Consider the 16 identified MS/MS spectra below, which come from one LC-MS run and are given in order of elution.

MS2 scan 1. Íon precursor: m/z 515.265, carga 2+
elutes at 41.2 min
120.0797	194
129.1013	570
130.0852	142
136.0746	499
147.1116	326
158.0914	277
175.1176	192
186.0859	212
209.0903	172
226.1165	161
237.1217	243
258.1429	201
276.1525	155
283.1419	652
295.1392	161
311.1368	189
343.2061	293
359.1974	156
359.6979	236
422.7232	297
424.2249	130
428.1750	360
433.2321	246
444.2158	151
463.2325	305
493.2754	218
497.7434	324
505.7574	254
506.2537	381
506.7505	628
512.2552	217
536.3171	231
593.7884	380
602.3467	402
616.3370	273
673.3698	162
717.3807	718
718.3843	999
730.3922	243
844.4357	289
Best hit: NANGHTLFR - very strong
Protein match: ABC transporter, substrate-binding protein, family 5 (CLOSTASPAR_05381, C0D7Y4)
Residues: 539-547
Protein's organism: [Clostridium] asparagiforme
Precursor neutral mass: 1028.515 Da
Identified fragments:
120.0797,Imm-F
158.0914,a2+
175.1176,y1+
186.0859,b2+
422.7232,y7++
506.2537,p-H2O++
506.7505,p-NH3++
536.3171,y4+
673.3698,y5+
730.3922,y6+
844.4357,y7+

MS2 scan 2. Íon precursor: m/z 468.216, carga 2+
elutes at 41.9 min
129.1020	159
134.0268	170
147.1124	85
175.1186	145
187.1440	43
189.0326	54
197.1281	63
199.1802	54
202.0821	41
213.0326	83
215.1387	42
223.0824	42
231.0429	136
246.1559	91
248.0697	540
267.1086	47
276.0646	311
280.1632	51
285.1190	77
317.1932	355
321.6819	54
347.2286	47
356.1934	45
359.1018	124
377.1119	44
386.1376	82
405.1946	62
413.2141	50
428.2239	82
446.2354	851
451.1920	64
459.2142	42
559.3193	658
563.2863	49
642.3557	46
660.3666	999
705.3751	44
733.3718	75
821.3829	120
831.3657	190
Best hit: NC[+58.0055]TIEAAR - strong
Protein match: Aldehyde-alcohol dehydrogenase (CLOSTASPAR_00305, C0CTK7)
Residues: 159-166
Protein's organism: [Clostridium] asparagiforme
Precursor neutral mass: 934.417 Da
Identified fragments:
175.1186,y1+
187.1440,TI-CO internal
197.1281,TI-H2O internal
215.1387,TI internal
246.1559,y2+
248.0697,a2+
276.0646,b2+
280.1632,y5++
317.1932,y3+
321.6819,y6-H2O++
359.1018,b3-H2O+
377.1119,b3+
428.2239,y4-H2O+
446.2354,y4+
459.2142,p-H2O++
559.3193,y5+
642.3557,y6-H2O+
660.3666,y6+
821.3829,y7+

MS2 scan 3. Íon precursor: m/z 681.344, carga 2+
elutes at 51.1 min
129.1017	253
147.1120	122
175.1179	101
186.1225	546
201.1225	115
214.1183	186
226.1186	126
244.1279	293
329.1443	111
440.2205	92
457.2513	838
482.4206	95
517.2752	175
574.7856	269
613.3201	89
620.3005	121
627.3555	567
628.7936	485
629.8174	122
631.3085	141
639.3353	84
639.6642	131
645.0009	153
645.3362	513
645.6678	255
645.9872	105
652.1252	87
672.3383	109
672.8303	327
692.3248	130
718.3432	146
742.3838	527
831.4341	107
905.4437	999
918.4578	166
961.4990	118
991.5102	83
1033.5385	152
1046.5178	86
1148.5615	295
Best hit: NVDKYDGIPQGR - very strong
Precursor neutral mass: 1360.673 Da
Identified fragments:
175.1179,y1+
186.1225,a2+
214.1183,b2+
226.1186,PQ internal
244.1279,DK internal
329.1443,b3+
457.2513,y4+
517.2752,y9++
574.7856,y10++
620.3005,b5+
627.3555,y6+
672.3383,p-H2O++
672.8303,p-NH3++
742.3838,y7+
905.4437,b8+
1033.5385,y9+
1148.5615,y10+
Further peaks fit a co-eluting peptide: TTIQSLSGGNQQK [z=2] - y1+ 147.1120, y7+ 718.3432, y8+ 831.4341, y9+ 918.4578, y10+ 1046.5178

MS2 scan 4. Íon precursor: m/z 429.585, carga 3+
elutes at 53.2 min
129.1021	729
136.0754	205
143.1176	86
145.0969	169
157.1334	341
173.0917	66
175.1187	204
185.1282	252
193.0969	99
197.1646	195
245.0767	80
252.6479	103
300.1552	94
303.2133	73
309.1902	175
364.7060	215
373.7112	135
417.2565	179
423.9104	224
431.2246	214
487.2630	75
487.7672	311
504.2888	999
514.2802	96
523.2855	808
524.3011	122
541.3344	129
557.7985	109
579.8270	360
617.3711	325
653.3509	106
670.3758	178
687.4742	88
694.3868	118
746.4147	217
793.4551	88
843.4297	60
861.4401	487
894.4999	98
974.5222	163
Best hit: KIALDELSNKR - very strong
Protein match: Phosphoenolpyruvate carboxykinase (ATP) (pckA, C0D045)
Residues: 100-110
Protein's organism: [Clostridium] asparagiforme
Precursor neutral mass: 1285.733 Da
Identified fragments:
157.1334,IA-CO internal
175.1187,y1+
185.1282,IA internal
245.0767,DE internal
252.6479,y4++
300.1552,ALD internal
303.2133,y2+
309.1902,y5++
364.7060,y6-H2O++
373.7112,y6++
417.2565,y3+
423.9104,p-NH3+++
431.2246,y7++
487.2630,y4-NH3+
487.7672,y8++
504.2888,y4+
514.2802,y9-H2O++
523.2855,y9++
541.3344,b5+
579.8270,y10++
617.3711,y5+
653.3509,b6-NH3+
670.3758,b6+
746.4147,y6+
843.4297,y7-H2O+
861.4401,y7+
974.5222,y8+

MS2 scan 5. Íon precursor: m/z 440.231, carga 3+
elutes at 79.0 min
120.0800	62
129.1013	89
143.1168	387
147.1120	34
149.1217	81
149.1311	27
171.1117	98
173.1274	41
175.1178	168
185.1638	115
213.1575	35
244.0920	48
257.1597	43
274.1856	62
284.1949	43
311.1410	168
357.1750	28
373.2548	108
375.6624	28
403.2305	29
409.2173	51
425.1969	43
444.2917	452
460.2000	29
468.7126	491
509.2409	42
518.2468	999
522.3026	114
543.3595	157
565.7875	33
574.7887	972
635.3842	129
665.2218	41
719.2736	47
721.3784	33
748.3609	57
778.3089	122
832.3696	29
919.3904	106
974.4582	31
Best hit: GLIVSLDRC[+58.0055]ER - strong
Protein match: Orotate phosphoribosyltransferase (pyrE, A0AA41K4Q0)
Residues: 153-163
Protein's organism: Enterocloster citroniae
Precursor neutral mass: 1317.671 Da
Identified fragments:
143.1168,a2+
171.1117,b2+
175.1178,y1+
185.1638,IV-CO internal
213.1575,IV internal
284.1949,b3+
311.1410,y4++
425.1969,y6++
460.2000,y7-NH3++
468.7126,y7++
509.2409,y8-H2O++
518.2468,y8++
565.7875,y9-H2O++
574.7887,y9++
719.2736,y5-NH3+
919.3904,y7-NH3+

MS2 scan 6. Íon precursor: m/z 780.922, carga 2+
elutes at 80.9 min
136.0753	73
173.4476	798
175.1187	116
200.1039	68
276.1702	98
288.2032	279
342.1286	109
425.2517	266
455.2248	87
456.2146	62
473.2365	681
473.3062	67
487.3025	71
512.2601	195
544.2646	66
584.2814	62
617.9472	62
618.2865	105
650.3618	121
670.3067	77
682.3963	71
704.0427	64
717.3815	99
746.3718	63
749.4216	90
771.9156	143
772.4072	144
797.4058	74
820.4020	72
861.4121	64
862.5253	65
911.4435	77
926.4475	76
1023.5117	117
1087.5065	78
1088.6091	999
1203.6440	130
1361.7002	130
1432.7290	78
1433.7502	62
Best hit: KAGTDPELVYQAIR - very strong
Precursor neutral mass: 1559.829 Da
Identified fragments:
136.0753,Imm-Y
175.1187,y1+
200.1039,QA internal
288.2032,y2+
342.1286,DPE internal
455.2248,b5-H2O+
456.2146,b5-NH3+
473.2365,b5+
487.3025,y4+
650.3618,y5+
749.4216,y6+
771.9156,p-H2O++
772.4072,p-NH3++
862.5253,y7+
1088.6091,y9+
1203.6440,y10+
1361.7002,y12+
1432.7290,y13+

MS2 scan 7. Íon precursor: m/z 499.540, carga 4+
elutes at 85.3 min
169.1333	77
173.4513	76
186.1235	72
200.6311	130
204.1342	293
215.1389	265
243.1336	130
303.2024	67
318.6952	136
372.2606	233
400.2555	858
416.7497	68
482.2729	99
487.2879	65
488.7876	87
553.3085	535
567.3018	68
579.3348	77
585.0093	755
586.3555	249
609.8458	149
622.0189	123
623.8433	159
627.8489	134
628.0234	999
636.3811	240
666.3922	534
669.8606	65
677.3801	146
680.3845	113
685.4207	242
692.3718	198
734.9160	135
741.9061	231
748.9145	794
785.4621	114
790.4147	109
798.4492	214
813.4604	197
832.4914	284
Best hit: IEYRLDKTNIIHVPVGK - very strong
Precursor neutral mass: 1994.131 Da
Identified fragments:
186.1235,y2-H2O+
200.6311,y4++
204.1342,y2+
215.1389,a2+
243.1336,b2+
303.2024,y3+
318.6952,y6++
400.2555,y4+
567.3018,b9++
585.0093,y15+++
623.8433,b10++
628.0234,y16+++
636.3811,y6+
680.3845,b11++
748.9145,b12++
790.4147,b6+
798.4492,b13++

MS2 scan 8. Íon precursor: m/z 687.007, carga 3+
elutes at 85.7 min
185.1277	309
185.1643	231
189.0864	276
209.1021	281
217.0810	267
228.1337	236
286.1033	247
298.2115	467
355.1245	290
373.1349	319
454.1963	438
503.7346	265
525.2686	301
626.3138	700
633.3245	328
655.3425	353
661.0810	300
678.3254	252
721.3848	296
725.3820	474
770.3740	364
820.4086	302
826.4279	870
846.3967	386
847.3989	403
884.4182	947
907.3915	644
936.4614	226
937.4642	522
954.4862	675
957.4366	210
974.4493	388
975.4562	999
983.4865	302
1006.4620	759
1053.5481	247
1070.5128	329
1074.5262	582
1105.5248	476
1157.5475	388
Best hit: AGSDERYQVVQTVTGGYTK - strong
Protein match: Glucan-binding YG repeat protein (ABID13_002364, A0ABV2FXG7)
Residues: 466-484
Protein's organism: Enterocloster citroniae
Precursor neutral mass: 2057.999 Da
Identified fragments:
454.1963,b8++
503.7346,b9++
525.2686,y5+
626.3138,y6+
725.3820,y7+
826.4279,y8+
907.3915,b8+
937.4642,y9-NH3+
954.4862,y9+
1006.4620,b9+
1053.5481,y10+
1105.5248,b10+

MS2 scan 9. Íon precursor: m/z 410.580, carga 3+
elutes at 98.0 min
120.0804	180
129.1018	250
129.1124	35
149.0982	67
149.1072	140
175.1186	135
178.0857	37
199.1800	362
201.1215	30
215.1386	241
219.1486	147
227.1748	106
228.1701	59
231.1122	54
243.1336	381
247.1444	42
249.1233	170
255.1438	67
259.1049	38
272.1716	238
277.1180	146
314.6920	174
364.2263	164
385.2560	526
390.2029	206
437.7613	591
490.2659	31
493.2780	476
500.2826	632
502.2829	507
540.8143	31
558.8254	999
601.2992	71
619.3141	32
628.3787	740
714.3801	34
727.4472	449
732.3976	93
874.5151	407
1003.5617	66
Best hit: ILEFVKDIPR - very strong
Precursor neutral mass: 1228.718 Da
Identified fragments:
120.0804,Imm-F
129.1124,Imm-R
175.1186,y1+
199.1800,a2+
215.1386,LE-CO internal
219.1486,FV-CO internal
227.1748,b2+
228.1701,VK internal
243.1336,LE internal
247.1444,FV internal
249.1233,EF-CO internal
255.1438,y2-NH3+
272.1716,y2+
277.1180,EF internal
314.6920,y5++
364.2263,y6++
385.2560,y3+
390.2029,LEF internal
437.7613,y7++
490.2659,FVKD internal
493.2780,y8-H2O++
500.2826,y4+
502.2829,y8++
558.8254,y9++
628.3787,y5+
727.4472,y6+
874.5151,y7+
1003.5617,y8+

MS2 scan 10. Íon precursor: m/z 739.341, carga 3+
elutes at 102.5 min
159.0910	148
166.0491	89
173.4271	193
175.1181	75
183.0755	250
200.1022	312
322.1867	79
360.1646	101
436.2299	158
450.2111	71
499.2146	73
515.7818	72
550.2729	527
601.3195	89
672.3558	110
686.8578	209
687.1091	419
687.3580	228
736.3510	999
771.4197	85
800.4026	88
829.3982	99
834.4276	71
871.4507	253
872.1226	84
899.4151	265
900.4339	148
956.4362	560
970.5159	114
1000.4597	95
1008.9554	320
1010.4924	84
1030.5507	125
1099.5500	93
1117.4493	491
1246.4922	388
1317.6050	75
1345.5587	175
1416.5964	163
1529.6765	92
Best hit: AQTEEKLAVEC[+58.0055]GYWNNFR - strong
Precursor neutral mass: 2215.001 Da
Identified fragments:
159.0910,Imm-W
175.1181,y1+
183.0755,b2-NH3+
200.1022,b2+
322.1867,y2+
360.1646,y5-NH3++
436.2299,y3+
450.2111,y6++
550.2729,y4+
736.3510,y5+
829.3982,y13++
871.4507,b8+
899.4151,y6+
956.4362,y7+
970.5159,b9+
1008.9554,y16++
1117.4493,y8+
1246.4922,y9+
1317.6050,b12+
1345.5587,y10+
1416.5964,y11+
1529.6765,y12+

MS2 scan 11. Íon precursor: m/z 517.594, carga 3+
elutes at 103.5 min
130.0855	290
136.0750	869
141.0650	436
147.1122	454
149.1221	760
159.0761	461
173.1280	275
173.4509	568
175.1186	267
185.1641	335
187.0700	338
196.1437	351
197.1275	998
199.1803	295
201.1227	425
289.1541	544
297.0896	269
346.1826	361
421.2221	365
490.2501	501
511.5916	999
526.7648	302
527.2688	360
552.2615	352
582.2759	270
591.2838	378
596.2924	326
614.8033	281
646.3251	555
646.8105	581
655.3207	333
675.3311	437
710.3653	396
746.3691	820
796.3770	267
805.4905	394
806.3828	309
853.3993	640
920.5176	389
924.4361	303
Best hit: QIQEFVDHFIM(ox)K - very strong
Precursor neutral mass: 1549.760 Da
Identified fragments:
130.0855,y1-NH3+
147.1122,y1+
346.1826,y5++
511.5916,p-H2O+++
526.7648,y8++
527.2688,y8++ isotope
582.2759,y9-H2O++
591.2838,y9++
646.3251,b5+
646.8105,y10-NH3++
655.3207,y10++
806.3828,y6+

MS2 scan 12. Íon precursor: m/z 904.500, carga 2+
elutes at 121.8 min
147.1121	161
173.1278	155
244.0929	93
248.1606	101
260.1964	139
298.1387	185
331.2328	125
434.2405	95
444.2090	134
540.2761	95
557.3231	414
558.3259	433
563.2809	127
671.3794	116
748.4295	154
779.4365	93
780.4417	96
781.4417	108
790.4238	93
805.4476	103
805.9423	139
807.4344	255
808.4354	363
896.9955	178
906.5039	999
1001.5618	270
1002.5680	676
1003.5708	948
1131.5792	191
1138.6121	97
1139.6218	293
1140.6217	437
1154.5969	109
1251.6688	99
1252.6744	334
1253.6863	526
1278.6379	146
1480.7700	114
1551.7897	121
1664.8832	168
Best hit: SLDQLLHPTFVPEALK - strong
Precursor neutral mass: 1806.985 Da
Identified fragments:
147.1121,y1+
173.1278,a2+
260.1964,y2+
298.1387,b3-H2O+
331.2328,y3+
444.2090,b4+
557.3231,y5+
779.4365,a7+
807.4344,b7+
1001.5618,y9+
1138.6121,y10+
1251.6688,b11+

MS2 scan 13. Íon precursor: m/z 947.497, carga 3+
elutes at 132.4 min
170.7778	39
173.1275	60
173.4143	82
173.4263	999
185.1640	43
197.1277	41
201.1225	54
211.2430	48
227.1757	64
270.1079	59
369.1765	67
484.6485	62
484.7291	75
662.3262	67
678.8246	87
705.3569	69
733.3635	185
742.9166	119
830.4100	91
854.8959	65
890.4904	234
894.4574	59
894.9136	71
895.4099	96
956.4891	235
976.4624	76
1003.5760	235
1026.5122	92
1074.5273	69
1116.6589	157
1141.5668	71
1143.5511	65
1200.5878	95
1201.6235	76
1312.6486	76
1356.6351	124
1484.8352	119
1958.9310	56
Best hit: SLDNRFPPVDNTPGDVILSIQNLSTK - strong
Protein match: Ribose/galactose/methyl galactoside import ATP-binding protein (WMQ36_28050, A0ABV1DI07)
Residues: 246-271
Protein's organism: Enterocloster hominis
Precursor neutral mass: 2839.469 Da
Identified fragments:
173.1275,a2+
201.1225,b2+
270.1079,PGD internal
369.1765,PGDV internal
678.8246,b12++
733.3635,b6+
742.9166,y14++
830.4100,b7+
890.4904,y8+
1003.5760,y9+
1116.6589,y10+
1141.5668,b10+
1356.6351,b12+
1484.8352,y14+

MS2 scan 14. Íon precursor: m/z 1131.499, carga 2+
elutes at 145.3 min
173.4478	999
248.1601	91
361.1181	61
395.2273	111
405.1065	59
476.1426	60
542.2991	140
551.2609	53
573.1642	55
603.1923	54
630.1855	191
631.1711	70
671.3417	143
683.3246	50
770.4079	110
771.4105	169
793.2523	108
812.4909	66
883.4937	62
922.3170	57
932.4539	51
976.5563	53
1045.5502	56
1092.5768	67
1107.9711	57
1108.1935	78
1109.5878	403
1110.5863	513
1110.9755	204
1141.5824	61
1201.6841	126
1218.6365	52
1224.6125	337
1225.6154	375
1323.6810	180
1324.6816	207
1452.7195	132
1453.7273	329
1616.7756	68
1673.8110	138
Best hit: AC[+58.0055]QDNGYEVDPEIVEFFTK - strong
Precursor neutral mass: 2260.983 Da
Identified fragments:
248.1601,y2+
361.1181,b3+
395.2273,y3+
405.1065,C[+58.0055]QD internal
476.1426,b4+
542.2991,y4+
573.1642,b5-NH3+
630.1855,b6-NH3+
671.3417,y5+
770.4079,y6+
793.2523,b7-NH3+
883.4937,y7+
1092.5768,y9-NH3+
1109.5878,y9+
1110.5863,y9+ isotope
1224.6125,y10+
1225.6154,y10+ isotope
1323.6810,y11+
1324.6816,y11+ isotope
1452.7195,y12+

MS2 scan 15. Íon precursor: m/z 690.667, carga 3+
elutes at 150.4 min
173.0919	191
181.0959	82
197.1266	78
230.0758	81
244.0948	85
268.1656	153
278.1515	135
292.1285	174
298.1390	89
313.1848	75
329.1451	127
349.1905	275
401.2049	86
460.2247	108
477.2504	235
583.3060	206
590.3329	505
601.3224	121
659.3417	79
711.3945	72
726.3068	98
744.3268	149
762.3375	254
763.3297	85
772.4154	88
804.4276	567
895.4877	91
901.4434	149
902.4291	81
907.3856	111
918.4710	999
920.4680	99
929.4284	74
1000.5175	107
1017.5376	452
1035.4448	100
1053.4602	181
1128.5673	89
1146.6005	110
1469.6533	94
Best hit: ATLDSLC[+58.0055]YQVNDVLQAMK - strong
Protein match: Glycerol kinase (glpK, A0ABV1DC33)
Residues: 377-394
Protein's organism: Enterocloster hominis
Precursor neutral mass: 2068.979 Da
Identified fragments:
173.0919,b2+
230.0758,ND internal
268.1656,b3-H2O+
278.1515,y2+
292.1285,YQ internal
313.1848,LQA internal
329.1451,VND internal
349.1905,y3+
401.2049,b4+
460.2247,y4-NH3+
477.2504,y4+
583.3060,b6-H2O+
590.3329,y5+
601.3224,b6+
744.3268,b7-H2O+
762.3375,b7+
804.4276,y7+
901.4434,y8-NH3+
907.3856,b8-H2O+
918.4710,y8+
1000.5175,y9-NH3+
1017.5376,y9+
1035.4448,b9-H2O+
1053.4602,b9+
1128.5673,y10-NH3+
1469.6533,y12+

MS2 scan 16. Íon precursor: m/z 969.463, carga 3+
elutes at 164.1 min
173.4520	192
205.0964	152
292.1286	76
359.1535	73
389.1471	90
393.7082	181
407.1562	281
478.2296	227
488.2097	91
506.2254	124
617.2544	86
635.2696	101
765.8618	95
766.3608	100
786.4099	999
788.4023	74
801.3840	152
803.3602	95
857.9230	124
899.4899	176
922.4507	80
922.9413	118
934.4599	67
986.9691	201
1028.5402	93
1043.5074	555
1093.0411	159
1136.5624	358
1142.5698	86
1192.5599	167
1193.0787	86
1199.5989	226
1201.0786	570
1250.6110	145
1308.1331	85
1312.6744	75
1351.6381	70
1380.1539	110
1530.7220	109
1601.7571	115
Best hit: FGSDVESVLEEIAGC[+58.0055]LGNEIPEEQKR - strong
Protein match: Ferrous iron transport protein B (feoB, A0A3E2VMJ9)
Residues: 173-198
Protein's organism: Enterocloster citroniae
Precursor neutral mass: 2905.367 Da
Identified fragments:
205.0964,b2+
292.1286,b3+
359.1535,GSDV internal
389.1471,b4-H2O+
393.7082,y6++
407.1562,b4+
478.2296,a5+
488.2097,b5-H2O+
506.2254,b5+
617.2544,b6-H2O+
635.2696,b6+
765.8618,y13++
766.3608,y13++ isotope
786.4099,y6+
801.3840,y14++
803.3602,b8-H2O+
857.9230,y15++
899.4899,y7+
922.4507,y16++
934.4599,b9+
986.9691,y17++
1028.5402,y8+
1043.5074,y18++
1093.0411,y19++
1136.5624,y20++
1142.5698,y9+
1199.5989,y10+
1201.0786,y21++
1250.6110,y22++
1308.1331,y23++
1312.6744,y11+
1351.6381,y24++
1380.1539,y25++
1530.7220,y13+
1601.7571,y14+

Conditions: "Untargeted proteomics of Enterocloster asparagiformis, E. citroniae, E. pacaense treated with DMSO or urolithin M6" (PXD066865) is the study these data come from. Experimental condition: material: cell lysate; treatment: vehicle (DMSO); time: 4 h. Enzymatic digestion was performed using trypsin. Run on Orbitrap Fusion.